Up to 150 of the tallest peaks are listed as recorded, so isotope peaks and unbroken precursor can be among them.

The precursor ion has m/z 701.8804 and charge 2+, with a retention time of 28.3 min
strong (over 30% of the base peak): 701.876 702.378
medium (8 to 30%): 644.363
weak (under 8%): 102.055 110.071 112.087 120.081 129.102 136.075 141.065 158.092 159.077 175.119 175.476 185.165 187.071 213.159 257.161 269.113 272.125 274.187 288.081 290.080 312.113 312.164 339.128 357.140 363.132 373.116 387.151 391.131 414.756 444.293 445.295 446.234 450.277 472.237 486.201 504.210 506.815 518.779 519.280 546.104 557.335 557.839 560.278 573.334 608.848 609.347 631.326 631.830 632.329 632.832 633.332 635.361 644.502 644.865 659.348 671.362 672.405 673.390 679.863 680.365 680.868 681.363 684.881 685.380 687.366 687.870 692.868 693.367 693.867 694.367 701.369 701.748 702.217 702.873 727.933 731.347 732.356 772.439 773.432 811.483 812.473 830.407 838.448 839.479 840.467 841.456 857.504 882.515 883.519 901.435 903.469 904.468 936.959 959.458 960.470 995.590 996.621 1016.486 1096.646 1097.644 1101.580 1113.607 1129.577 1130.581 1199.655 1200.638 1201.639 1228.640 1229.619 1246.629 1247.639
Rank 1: DACTIARVEGIVR (99%)
PTMs: none
Calculated mass: 1401.7398 Da
Matched intensity: 87%
Bonds covered: 12 of 12
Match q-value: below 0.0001
Source protein: DNA-directed RNA polymerase subunit beta' (rpoC, B2UQY1)
Location: 1142-1154
Taxon: Akkermansia muciniphila
Observed mass: 1401.746 Da
Assigned peaks: y1 = 175.119, y2 = 274.187, y4 = 444.293, y5 = 573.334, y6 = 672.405, y7^2 = 414.756, y8^2 = 450.277, y9^2 = 506.815, y10^2 = 557.335, y11^2 = 608.848, y12^2 = 644.363, b2 = 187.071, b3 = 290.080, b4 = 391.131, b5 = 504.210, b7 = 731.347, b8 = 830.407, b9 = 959.458, b10 = 1016.486, b11 = 1129.577, b12 = 1228.640, y1-NH3 = 158.092, y2-NH3 = 257.161, y7-NH3 = 811.483, y8-NH3 = 882.515, y9-NH3 = 995.590, y10-NH3 = 1096.646, y11-NH3 = 1199.655, y12-H2O^2 = 635.361, b4-H2O = 373.116, b5-H2O = 486.201, a2 = 159.077, a4 = 363.132, a12 = 1200.638, p-H2O^2 = 692.868, p-NH3^2 = 693.367, p^2 = 701.876, int(IV-CO) = 185.165, int(IV) = 213.159, imm(E) = 102.055, imm(R-NH3) = 112.087, y4 isotope = 445.295, y10^2 isotope = 557.839, y11^2 isotope = 609.347, y12^2 isotope = 644.865, p-NH3^2 isotope = 693.867, p-NH3^2 2nd isotope = 694.367, p^2 isotope = 702.378, b7 isotope = 732.356, y8-NH3 isotope = 883.519, b9 isotope = 960.470, y10-NH3 isotope = 1097.644, b11 isotope = 1130.581, a12 isotope = 1201.639

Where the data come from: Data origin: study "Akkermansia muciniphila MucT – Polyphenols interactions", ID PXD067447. The specimen is from Akkermansia muciniphila ATCC BAA-835. Sample conditions: strain: MucT (ATCC BAA-835); material: cells; medium: basal medium; treatment: vehicle control; time: 21 h. Digestion was done with trypsin. Fragmentation was carried out by HCD, with Orbitrap Exploris 480 as the instrument.